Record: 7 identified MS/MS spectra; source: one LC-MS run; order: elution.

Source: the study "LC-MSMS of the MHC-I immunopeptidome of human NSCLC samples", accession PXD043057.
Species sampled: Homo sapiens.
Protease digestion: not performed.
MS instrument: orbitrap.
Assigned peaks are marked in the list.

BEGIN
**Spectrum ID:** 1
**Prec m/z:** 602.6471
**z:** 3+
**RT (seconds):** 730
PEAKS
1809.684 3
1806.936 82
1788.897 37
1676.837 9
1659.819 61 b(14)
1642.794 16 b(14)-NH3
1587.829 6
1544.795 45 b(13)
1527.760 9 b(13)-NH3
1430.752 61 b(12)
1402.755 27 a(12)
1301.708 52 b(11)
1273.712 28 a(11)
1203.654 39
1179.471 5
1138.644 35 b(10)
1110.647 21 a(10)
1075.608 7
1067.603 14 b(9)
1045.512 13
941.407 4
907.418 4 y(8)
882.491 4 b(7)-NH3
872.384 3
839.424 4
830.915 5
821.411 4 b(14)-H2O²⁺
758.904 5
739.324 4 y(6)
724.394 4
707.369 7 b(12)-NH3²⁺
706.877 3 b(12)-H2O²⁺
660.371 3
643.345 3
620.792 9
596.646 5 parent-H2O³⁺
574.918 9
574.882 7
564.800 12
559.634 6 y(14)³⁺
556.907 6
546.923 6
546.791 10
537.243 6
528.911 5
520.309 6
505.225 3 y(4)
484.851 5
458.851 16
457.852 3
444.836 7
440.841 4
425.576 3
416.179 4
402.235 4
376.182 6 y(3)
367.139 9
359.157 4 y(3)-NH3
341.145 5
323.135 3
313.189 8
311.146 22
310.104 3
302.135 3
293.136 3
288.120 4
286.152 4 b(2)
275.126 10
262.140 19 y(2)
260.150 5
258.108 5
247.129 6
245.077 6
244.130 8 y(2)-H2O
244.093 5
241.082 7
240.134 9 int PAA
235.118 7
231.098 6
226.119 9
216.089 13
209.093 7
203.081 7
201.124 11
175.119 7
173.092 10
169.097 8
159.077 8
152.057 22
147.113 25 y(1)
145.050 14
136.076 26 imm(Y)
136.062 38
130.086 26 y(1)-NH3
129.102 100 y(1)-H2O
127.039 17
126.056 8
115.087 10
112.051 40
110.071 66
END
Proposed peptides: {"ERSKRKNPAAYENDK": "confident"}
Precursor error: +0.8 ppm
Share of listed intensity explained: 45%
Bonds covered: 9 of 14
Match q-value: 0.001
Residues whose order the peaks leave open: S3-N7, P8-A9

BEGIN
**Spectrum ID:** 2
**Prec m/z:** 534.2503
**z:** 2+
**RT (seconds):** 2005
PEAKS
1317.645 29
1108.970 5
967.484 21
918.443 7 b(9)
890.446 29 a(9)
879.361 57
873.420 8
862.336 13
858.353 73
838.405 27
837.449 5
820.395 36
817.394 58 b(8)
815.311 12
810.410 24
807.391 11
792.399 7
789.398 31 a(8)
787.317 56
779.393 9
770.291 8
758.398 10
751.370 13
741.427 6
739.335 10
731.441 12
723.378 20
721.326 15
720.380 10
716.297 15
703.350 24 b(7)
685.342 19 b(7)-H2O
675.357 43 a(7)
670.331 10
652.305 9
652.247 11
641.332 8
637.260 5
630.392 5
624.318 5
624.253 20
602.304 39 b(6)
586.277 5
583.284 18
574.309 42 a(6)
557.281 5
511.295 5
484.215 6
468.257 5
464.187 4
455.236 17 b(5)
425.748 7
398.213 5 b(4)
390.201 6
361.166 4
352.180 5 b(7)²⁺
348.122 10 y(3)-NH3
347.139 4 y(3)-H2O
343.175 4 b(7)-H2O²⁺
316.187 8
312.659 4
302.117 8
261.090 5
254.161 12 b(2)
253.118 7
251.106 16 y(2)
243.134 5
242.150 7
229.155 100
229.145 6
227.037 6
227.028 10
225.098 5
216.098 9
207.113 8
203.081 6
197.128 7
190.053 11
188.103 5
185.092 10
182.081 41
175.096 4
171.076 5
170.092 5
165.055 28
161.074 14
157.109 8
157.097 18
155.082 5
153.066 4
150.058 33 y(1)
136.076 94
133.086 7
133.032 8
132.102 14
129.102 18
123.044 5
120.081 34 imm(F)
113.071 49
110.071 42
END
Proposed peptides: {"RPGSGFTNTM": "confident"}
Precursor error: -0.5 ppm
Share of listed intensity explained: 26%
Bonds covered: 7 of 9
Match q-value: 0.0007
Residues whose order the peaks leave open: R1-P2, G3-S4

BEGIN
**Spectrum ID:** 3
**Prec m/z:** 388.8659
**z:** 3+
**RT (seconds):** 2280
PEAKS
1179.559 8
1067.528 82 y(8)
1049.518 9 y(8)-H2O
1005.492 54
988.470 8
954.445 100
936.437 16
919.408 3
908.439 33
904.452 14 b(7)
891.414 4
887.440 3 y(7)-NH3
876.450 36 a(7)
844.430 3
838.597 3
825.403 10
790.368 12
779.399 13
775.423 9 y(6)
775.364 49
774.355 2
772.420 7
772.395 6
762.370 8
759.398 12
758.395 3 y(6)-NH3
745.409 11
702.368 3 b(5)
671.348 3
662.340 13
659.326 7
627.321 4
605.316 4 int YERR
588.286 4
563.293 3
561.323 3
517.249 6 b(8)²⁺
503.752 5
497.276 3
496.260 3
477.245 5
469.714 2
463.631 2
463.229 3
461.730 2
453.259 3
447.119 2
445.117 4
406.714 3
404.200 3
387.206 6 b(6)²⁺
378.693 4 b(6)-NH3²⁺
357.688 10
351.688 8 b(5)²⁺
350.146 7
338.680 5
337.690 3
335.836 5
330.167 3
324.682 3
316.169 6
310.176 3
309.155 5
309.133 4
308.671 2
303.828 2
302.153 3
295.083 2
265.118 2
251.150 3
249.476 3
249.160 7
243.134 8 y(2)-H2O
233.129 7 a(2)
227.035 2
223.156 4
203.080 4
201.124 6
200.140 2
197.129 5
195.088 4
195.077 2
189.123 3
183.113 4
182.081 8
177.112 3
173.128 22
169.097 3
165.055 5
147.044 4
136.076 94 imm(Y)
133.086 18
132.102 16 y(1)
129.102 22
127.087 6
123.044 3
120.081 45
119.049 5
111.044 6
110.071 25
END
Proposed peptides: {"PYERRAMEL": "confident"}
Precursor error: +0.1 ppm
Share of listed intensity explained: 30%
Bonds covered: 6 of 8
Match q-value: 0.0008
Residues whose order the peaks leave open: Y2-E3

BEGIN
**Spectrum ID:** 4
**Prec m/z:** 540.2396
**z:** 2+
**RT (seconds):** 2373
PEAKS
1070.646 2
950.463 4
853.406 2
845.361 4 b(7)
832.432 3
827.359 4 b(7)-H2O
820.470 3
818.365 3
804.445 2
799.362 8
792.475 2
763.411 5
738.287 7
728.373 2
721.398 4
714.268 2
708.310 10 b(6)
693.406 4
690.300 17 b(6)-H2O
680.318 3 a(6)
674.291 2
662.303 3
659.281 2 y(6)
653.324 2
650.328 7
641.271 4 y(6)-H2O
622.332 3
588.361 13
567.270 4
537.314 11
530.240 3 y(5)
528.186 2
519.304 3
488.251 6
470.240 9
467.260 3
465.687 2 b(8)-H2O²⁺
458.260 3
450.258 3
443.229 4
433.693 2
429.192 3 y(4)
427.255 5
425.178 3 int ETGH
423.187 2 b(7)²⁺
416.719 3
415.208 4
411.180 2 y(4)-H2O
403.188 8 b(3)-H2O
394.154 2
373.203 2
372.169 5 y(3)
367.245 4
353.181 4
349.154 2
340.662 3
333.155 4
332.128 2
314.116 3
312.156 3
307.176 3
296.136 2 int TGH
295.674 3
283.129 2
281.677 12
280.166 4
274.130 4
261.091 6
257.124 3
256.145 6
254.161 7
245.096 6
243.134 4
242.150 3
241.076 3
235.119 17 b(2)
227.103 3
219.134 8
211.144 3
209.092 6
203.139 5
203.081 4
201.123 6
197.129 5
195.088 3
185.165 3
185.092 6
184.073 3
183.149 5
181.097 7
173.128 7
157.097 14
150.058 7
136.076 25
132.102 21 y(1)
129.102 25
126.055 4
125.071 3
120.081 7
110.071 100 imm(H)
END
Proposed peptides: {"HPWETGHCL": "confident"}
Precursor error: -0.7 ppm
Share of listed intensity explained: 35%
Bonds covered: 7 of 8
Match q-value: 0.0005
Residues whose order the peaks leave open: H1-P2

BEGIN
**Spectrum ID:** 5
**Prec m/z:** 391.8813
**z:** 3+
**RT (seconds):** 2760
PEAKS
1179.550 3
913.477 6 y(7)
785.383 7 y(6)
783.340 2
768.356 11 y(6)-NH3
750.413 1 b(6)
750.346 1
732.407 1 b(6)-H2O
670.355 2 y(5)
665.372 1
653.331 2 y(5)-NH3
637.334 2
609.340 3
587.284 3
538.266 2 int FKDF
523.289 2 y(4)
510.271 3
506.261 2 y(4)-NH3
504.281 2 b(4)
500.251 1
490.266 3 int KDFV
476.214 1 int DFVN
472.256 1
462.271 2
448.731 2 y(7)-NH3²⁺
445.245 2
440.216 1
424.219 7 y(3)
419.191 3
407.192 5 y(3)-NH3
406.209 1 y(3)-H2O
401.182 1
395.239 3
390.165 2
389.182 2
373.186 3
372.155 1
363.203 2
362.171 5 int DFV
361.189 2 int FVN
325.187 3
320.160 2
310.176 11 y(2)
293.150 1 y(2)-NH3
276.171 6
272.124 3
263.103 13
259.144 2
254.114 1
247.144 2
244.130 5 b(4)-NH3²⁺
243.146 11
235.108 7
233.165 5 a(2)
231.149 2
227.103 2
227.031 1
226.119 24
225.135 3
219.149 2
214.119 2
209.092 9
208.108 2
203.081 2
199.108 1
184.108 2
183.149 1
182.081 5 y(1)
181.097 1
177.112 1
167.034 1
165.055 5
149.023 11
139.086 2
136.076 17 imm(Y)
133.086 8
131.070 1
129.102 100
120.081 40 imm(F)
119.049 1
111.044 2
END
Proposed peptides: {"IFKDFVNKY": "confident"}
Precursor error: -0.8 ppm
Share of listed intensity explained: 34%
Bonds covered: 7 of 8
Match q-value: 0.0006
Residues whose order the peaks leave open: I1-F2

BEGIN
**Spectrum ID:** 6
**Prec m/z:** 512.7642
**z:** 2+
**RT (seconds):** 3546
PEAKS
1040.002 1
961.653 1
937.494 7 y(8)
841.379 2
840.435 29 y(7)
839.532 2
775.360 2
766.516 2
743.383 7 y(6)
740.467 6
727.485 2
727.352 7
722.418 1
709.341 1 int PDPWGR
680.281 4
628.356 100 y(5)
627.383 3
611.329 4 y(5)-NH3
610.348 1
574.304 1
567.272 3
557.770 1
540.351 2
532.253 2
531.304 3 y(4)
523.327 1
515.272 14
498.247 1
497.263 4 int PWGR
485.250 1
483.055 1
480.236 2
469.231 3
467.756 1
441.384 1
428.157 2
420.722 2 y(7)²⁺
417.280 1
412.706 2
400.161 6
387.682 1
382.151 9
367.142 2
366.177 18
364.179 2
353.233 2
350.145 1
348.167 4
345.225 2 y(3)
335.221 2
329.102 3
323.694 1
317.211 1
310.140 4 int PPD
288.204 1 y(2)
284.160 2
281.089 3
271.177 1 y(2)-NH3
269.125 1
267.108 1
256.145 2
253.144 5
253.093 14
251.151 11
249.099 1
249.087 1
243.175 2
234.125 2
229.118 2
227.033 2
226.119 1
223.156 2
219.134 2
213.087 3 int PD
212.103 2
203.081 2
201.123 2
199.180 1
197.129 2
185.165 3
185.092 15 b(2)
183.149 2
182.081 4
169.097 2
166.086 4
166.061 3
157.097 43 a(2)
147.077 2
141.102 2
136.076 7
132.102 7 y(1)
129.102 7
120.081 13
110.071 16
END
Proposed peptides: {"SPPDPWGRL": "confident"}
Precursor error: +0.1 ppm
Share of listed intensity explained: 48%
Bonds covered: 8 of 8
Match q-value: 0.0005
Residues whose order the peaks leave open: none

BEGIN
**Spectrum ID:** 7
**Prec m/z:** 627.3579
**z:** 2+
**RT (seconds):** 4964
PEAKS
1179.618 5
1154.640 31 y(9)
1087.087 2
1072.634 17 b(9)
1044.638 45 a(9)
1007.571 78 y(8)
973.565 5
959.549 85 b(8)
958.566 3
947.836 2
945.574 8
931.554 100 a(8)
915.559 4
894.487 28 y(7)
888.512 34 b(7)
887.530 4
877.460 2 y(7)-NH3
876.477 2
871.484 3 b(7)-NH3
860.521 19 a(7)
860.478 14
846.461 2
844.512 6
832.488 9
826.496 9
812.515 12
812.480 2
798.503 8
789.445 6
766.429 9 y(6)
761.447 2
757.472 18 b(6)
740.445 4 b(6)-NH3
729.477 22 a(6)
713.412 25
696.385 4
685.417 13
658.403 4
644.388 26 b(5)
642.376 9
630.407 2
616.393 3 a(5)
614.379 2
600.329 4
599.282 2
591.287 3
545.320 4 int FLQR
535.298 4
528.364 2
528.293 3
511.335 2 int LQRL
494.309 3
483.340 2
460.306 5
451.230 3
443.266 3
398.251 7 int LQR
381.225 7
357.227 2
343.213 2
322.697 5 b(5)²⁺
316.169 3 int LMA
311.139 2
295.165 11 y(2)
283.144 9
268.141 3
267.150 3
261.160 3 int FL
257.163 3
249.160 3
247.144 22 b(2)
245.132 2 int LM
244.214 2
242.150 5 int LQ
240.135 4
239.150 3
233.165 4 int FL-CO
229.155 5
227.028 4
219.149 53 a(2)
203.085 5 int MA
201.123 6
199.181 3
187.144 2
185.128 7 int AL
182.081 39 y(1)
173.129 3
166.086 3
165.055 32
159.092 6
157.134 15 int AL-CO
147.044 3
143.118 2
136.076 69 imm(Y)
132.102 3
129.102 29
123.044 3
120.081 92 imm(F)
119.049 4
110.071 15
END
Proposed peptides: {"VFLQRLMALY": "confident"}
Precursor error: +0.8 ppm
Share of listed intensity explained: 71%
Bonds covered: 9 of 9
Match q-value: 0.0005
Residues whose order the peaks leave open: none